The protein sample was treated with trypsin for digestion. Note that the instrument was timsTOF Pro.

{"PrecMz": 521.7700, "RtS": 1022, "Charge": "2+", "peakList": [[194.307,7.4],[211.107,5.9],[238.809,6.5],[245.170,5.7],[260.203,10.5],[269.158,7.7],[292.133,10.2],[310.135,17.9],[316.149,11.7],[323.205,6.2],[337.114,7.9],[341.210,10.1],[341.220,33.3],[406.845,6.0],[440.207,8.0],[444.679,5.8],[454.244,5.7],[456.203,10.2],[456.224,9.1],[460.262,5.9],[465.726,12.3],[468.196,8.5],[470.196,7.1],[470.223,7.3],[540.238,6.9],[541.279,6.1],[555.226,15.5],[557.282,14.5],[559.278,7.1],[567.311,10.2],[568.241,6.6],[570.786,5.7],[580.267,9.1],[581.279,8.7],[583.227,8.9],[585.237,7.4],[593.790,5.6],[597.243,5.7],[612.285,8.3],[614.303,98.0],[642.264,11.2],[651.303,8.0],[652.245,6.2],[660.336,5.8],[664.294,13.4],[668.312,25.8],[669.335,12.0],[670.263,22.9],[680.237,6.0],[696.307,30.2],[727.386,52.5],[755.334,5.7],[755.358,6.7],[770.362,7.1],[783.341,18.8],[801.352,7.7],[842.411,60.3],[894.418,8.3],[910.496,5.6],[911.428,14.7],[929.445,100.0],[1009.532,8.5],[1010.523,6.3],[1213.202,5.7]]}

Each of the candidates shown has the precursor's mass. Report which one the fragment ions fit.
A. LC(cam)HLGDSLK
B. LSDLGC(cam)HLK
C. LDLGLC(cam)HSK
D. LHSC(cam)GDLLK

B. Counting the matched b and y ions gives 4 for A, 7 for B, 1 for C and 4 for D.

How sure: 0.99
Annotation:
y8	929.445
y5	614.303
y7	842.411
y6	727.386
b7	783.341
y8-H2O	911.428
y4	557.282
b3	316.149
y8-H2O++	456.224
int. LGC(cam)H	468.196